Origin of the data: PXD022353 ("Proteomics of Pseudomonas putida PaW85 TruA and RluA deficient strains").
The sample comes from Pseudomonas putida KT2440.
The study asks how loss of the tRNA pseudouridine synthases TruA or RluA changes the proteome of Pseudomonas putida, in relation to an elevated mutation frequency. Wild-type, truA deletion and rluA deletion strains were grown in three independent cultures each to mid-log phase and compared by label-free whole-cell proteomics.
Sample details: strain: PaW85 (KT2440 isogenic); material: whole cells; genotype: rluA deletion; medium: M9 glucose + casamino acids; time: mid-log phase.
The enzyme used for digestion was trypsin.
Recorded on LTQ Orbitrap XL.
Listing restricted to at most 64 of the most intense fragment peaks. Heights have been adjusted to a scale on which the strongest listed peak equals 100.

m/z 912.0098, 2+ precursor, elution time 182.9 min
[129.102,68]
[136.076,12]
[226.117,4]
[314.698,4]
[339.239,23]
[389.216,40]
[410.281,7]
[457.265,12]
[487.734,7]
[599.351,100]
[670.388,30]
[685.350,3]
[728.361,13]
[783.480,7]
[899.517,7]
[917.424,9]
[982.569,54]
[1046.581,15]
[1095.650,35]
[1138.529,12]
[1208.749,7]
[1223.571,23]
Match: GVSAGDQLIAGALAPIKAGN, 90%
Modifications: none
Precursor error: +5.6 ppm
Explained intensity: 77%
Bond coverage: 7 of 19
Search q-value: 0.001
Taxon: Pseudomonas putida
Order taken from the database: G1-Q7, A10-A12, P15-I16, K17-N20
Peak labels: 129.102: a2 | 226.117: b3-H2O | 339.239: internal-PIK | 389.216: y4 | 599.351: y6 | 670.388: y7 | 728.361: b8 | 783.480: y8 | 982.569: y11 | 1095.650: y12 | 1208.749: y13